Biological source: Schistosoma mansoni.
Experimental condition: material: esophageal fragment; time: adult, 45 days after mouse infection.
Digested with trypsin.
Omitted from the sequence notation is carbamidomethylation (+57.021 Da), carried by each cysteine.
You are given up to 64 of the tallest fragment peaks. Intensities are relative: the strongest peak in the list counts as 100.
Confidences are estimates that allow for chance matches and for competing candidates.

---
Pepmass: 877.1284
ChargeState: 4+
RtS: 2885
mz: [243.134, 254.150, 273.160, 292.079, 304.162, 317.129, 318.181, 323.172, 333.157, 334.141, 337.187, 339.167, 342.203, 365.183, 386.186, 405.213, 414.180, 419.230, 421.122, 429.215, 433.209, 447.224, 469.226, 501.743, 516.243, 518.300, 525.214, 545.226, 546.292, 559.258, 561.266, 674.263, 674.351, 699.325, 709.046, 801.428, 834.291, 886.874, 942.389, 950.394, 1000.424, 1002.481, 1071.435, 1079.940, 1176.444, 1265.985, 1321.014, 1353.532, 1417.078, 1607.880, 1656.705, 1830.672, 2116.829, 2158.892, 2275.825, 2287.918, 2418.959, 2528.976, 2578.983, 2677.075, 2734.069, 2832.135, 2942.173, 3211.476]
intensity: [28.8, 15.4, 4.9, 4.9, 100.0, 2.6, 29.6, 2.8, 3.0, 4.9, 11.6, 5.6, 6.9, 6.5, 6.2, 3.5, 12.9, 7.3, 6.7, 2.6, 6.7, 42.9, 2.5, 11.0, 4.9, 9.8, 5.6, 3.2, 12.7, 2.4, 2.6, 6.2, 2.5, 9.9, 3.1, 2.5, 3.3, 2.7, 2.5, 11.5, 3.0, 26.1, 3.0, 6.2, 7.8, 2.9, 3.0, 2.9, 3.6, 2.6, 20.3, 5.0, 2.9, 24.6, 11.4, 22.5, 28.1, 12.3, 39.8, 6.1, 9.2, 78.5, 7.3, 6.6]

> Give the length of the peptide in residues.
29 residues in total.

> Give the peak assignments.
304.162 = y2, 516.243 = y4, 1002.481 = y8, 501.743 = y8(2+), 559.258 = y9(2+), 1656.705 = y13, 950.394 = y15(2+), 2158.892 = y17, 1079.940 = y17(2+), 2287.918 = y18, 2418.959 = y19, 2578.983 = y20, 2832.135 = y23, 318.181 = b3, 447.224 = b4, 546.292 = b5, 674.351 = b6, 1071.435 = y17-NH3(2+), 2942.173 = y24-H2O, 429.215 = b4-H2O, 419.230 = a4, 518.300 = a5, 243.134 = IE internal, 254.150 = PGV internal, 292.079 = CM internal, 317.129 = GVC internal, 342.203 = IEV internal, 414.180 = PGVC internal, 421.122 = CME internal, 674.263 = PGVCME internal

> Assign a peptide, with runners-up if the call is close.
{"GFIEVQPGVCMECVQDNCHQDAVCRPDER": "99%"}